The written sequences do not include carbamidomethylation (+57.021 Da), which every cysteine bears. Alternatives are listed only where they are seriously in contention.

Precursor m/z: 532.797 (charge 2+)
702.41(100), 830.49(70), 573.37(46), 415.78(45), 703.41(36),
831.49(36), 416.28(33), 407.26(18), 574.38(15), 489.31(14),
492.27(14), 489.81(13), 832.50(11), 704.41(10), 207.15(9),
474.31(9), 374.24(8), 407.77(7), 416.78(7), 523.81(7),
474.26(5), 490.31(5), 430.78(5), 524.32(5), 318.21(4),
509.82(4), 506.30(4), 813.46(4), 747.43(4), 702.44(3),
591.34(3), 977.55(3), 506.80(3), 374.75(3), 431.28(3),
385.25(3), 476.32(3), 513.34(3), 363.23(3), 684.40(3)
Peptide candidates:
1) SFKEVRIW, 0.99
PTMs: none
Elemental formula: C51H77N13O12
Monoisotopic mass: 1063.5815 Da
Matched intensity: 69%
Bond coverage: 7 of 7
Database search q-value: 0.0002
Precursor neutral mass: 1063.579 Da
Residues whose order the peaks leave open: none
What each peak is:
mz,ion
207.15,a2
318.21,y2
363.23,b3
374.24,b6++
415.78,y6++
430.78,b7++
474.31,y3
489.31,y7++
492.27,b4
523.81,precursor-H2O++
573.37,y4
574.38,y4 M+1
591.34,b5
684.40,y5-H2O
702.41,y5
747.43,b6
813.46,y6-NH3
830.49,y6
831.49,y6 M+1
977.55,y7

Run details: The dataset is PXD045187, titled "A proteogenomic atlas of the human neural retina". In terms of species, the sample is from Homo sapiens. Sample details: material: neural retina; clinical group: healthy (no visual impairment). Digestion: chymotrypsin. These spectra were measured on timsTOF Pro 2. Fragment tolerance: 0.5 m/z.